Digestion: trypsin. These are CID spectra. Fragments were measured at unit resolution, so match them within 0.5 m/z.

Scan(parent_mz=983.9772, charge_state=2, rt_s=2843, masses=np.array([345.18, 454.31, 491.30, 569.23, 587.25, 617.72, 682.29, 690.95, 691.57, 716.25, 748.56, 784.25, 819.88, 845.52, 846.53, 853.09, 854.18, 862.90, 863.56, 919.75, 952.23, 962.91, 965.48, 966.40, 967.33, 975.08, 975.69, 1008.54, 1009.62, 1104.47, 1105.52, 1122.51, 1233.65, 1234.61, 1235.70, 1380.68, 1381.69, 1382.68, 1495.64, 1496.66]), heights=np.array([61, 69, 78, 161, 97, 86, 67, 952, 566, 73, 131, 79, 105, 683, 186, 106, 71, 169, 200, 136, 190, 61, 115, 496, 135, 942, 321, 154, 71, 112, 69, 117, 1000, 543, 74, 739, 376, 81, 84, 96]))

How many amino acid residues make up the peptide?
17 residues.

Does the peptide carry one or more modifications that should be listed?
Nope.

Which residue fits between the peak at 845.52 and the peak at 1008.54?
Delta = 163.02; match: tyrosine (Y) (residue mass 163.06).

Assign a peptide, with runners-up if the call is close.
1) EISAADFPQYPKEEQSK - 0.99

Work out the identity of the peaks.
1233.65 y10, 690.95 y11++, 975.08 precursor-H2O++, 1380.68 y11, 845.52 y7, 1234.61 y10 iso1, 1381.69 y11 iso1, 846.53 y7 iso1, 862.90 y15++, 569.23 b6-H2O, 1008.54 y8, 919.75 y16++, 748.56 y6 or y12++, 1122.51 b10, 1104.47 b10-H2O, 819.88 y14++, 587.25 b6, 1496.66 y12 iso1, 617.72 y10++, 1495.64 y12, 784.25 y13++, 491.30 y4, 716.25 b7-H2O, 1009.62 y8 iso1, 454.31 b5-H2O, 345.18 y3-NH3

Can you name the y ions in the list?
y4, y7, y8, y10, y11, y12, y13, y14, y15 and y16.